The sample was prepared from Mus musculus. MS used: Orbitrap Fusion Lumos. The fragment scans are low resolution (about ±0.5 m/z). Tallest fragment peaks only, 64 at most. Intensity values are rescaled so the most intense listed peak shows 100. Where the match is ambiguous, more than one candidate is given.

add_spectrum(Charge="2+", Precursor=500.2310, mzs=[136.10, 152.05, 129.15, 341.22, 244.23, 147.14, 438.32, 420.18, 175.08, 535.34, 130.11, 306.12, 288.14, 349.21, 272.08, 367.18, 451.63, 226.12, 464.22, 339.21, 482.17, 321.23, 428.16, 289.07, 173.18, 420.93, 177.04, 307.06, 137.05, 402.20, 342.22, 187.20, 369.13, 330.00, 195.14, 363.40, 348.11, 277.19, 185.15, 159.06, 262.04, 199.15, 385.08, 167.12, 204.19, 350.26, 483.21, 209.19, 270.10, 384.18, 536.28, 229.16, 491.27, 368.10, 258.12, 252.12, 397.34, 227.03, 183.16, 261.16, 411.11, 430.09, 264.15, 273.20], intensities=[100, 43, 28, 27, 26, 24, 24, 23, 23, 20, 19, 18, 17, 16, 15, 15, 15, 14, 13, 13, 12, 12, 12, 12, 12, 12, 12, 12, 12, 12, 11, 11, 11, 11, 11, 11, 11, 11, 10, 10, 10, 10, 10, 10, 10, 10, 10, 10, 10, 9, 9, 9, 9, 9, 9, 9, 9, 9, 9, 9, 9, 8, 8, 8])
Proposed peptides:
  T(ph)APDPPPPK	high
Mods: phosphorylation on T1
Theoretical neutral mass: 998.4474 Da
Assigned peaks:
129.15: y1-H2O+
147.14: y1+
244.23: y2+
252.12: b3-H3PO4+
341.22: y3+
367.18: b4-H3PO4+
438.32: y4+
464.22: b5-H3PO4+
491.27: p-H2O++
535.34: y5+
536.28: y5+ isotope